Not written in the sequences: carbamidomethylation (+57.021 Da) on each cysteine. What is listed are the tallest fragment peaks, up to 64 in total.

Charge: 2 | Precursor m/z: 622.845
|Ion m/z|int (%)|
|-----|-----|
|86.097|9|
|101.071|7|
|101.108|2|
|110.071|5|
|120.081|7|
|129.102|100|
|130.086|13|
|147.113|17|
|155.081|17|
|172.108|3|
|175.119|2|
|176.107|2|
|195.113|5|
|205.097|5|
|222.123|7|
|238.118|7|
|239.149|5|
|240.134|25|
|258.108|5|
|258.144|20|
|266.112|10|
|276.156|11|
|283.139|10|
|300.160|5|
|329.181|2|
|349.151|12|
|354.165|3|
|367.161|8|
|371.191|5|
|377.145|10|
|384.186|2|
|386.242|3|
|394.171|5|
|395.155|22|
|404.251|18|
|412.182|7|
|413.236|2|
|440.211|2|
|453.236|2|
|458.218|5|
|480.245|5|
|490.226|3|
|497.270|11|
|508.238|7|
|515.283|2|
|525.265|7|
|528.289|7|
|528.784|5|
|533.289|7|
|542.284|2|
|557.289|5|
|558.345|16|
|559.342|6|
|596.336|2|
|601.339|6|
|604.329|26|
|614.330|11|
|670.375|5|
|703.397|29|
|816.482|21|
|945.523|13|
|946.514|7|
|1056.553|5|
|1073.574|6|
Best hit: [Carbamyl]-KQEIVAEKEK (almost certain)
Modified residues: carbamylation on the N-terminus
Molecular formula: C53H93N15O19
Monoisotopic mass: 1243.6772 Da
Matched intensity: 60%
Source protein: Coronin-1C (CORO1C, Q9ULV4)
Organism: Homo sapiens
Interpreted peaks: y_1 147.11, y_2 276.16, y_3 404.25, y_4 533.29, y_5 604.33, y_6 703.40, y_7 816.48, y_8 945.52, y_9 1073.57, b_1 172.11, y_1-H2O 129.10, y_1-NH3 130.09, y_2-H2O 258.14, y_3-H2O 386.24, y_4-H2O 515.28, y_9-NH3 1056.55, y_9-H2O 2+ 528.29, y_9-NH3 2+ 528.78, b_2-NH3 283.14, b_3-NH3 412.18, b_4-NH3 525.27, prec-NH3 2+ 614.33, int QE 258.11, int AEK 329.18, int QEI 371.19, int EIVA 413.24, Imm-L/I 86.10, Imm-Q 101.07, Imm-K 101.11

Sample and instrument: In terms of species, the sample is from Homo sapiens. Experimental condition: material: lung tissue; clinical group: lung squamous cell carcinoma tumor; method: label-free LC-MS/MS, Q Exactive, basic reversed-phase fractionation; fraction: bRPLC fraction 08. Peptides were produced with trypsin as the protease. MS2 fragmentation method: HCD.